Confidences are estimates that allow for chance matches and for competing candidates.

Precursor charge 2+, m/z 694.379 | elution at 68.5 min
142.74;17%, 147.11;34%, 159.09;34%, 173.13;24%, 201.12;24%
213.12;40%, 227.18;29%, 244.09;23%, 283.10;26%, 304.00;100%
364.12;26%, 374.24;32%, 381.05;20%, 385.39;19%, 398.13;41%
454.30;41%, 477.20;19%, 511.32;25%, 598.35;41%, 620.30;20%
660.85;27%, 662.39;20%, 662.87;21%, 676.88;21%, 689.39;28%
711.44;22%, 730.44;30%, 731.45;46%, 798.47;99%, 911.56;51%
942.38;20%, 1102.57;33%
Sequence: LSEM(ox)LSLSGPPLK (confidence 99%)
Calculated monoisotopic mass: 1386.7429 Da | Explained intensity: 39% | Cleavages seen: 8 of 12 | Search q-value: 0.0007 | Measured neutral mass: 1386.743 Da | Order taken from the database: L1-S2, E3-M4, P10-L12
Assignments: 147.11 y1, 173.13 a2, 201.12 b2, 364.12 internal SEM(ox), 454.30 y4, 477.20 b4, 511.32 y5, 598.35 y6, 711.44 y7, 798.47 y8, 911.56 y9

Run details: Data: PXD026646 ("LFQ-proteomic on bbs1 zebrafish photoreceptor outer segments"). Organism of origin: Danio rerio. The sample: material: photoreceptor outer segments (retina); genotype: wild type sibling; time: adult, 5 months; extract: sucrose gradient enriched outer segments. Digestion protease: trypsin. Mass spectrometer Q Exactive HF, fragmentation HCD.